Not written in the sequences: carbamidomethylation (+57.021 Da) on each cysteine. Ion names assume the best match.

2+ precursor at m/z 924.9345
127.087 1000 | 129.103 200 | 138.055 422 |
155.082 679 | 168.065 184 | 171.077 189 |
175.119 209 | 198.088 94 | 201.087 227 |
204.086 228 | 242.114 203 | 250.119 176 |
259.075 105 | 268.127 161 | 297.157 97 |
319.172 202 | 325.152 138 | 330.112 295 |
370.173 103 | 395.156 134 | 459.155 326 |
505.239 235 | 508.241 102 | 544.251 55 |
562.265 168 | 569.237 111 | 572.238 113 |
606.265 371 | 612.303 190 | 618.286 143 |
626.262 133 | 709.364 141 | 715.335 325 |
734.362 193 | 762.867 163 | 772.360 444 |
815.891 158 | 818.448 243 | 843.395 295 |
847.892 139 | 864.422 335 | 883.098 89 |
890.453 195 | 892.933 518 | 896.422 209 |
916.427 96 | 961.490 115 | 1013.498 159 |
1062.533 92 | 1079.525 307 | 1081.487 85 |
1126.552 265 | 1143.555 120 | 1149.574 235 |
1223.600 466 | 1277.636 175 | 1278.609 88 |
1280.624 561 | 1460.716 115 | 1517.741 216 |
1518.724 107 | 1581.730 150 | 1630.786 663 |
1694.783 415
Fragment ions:
  175.119 y_1 +R
  606.265 y_5
  734.362 y_6 +K
  890.453 y_8 +GV
  961.490 y_9 +A
  1062.533 y_10 +T
  1149.574 y_11 +S
  1277.636 y_12 +Q
  259.075 b_2 +[Gln->pyro-Glu]-QM[Oxidation]
  330.112 b_3 +A
  459.155 b_4 +E
  572.238 b_5 +I
  395.156 b_4-CH4SO
  508.241 b_5-CH4SO
  892.933 precursor-CH4SO(2+)
  916.427 precursor-NH3(2+)
Proposed sequence: [Gln->pyro-Glu]-QM[Oxidation]AEIQSTAGVKPSCSR (confidence 99%)
Mods: cyclisation to pyroglutamate on the N-terminus and oxidation on M2
Chemical formula: C74H125N23O28S2
Monoisotopic mass: 1847.8506 Da
Intensity explained: 22%
Cleavages seen: 11 of 16
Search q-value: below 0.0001
Protein: Neurexin-1 (NRXN1, A0ABI7XL70)
Location: 390-406
Taxon: Felis catus
Order not shown by the fragments: Q1-M2, G10-V11, P13-S16

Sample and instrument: The sample analysed here came from Felis catus. The sample: material: brain tissue; health: healthy. Enzyme: trypsin. Acquired on Q Exactive HF with HCD.